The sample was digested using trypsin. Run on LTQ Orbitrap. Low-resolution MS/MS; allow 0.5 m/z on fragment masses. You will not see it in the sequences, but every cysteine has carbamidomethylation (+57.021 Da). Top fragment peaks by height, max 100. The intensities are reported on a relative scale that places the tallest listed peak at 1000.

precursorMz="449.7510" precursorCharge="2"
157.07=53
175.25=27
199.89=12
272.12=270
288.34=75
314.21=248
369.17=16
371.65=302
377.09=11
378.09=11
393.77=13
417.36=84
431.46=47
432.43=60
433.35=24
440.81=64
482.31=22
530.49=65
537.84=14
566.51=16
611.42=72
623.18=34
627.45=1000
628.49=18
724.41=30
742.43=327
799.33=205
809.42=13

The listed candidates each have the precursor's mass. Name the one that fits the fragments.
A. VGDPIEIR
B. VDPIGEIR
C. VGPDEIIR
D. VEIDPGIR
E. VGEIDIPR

Candidate A: VGDPIEIR.

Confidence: firm
What each peak is: 627.45 y5, 742.43 y6, 371.65 y6++, 272.12 b3, 314.21 y5++, 799.33 y7, 417.36 y3, 288.34 y2, 611.42 b6, 530.49 y4, 440.81 prec-H2O++, 175.25 y1, 482.31 b5, 628.49 y5 M+1, 369.17 b4